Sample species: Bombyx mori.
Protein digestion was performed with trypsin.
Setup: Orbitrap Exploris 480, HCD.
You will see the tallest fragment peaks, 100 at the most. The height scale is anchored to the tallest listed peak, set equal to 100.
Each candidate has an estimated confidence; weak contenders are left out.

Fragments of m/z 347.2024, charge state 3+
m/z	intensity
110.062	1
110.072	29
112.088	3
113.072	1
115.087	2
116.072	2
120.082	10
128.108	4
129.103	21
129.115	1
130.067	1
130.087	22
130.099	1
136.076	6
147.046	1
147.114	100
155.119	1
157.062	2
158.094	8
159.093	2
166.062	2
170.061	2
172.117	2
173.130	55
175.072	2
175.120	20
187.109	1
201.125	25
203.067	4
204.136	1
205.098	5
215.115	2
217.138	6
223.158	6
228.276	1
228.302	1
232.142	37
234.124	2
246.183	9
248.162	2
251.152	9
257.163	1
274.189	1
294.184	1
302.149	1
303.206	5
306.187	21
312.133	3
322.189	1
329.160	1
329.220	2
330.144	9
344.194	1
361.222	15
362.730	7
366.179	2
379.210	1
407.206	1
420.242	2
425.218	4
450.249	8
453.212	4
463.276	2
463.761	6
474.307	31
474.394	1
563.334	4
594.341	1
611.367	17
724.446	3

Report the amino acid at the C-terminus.
It is arginine (R).

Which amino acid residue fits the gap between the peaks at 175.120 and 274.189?
Observed 99.069, residue mass 99.068, matched to valine (V).

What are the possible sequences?
LSDLHLSVR [99%]

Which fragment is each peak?
mz,ion
110.072,immonium H
112.088,immonium R-NH3
129.115,immonium R
158.094,y1-NH3
173.130,a2
175.072,SD-CO internal
175.120,y1
187.109,SV internal
201.125,b2
203.067,SD internal
223.158,LH-CO internal
251.152,LH internal
257.163,y2-NH3
274.189,y2
306.187,y5++
344.194,y3-NH3
361.222,y3
362.730,y6++
366.179,DLH internal
420.242,y7++
453.212,SDLH internal
463.761,y8++
474.307,y4
594.341,y5-NH3
611.367,y5
724.446,y6

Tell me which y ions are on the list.
y1, y2, y3, y4, y5, y6, y7 and y8.

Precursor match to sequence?
Against the calculated m/z of 347.2013, the error is +3.1 ppm.

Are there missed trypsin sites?
There are none.

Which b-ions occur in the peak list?
b2.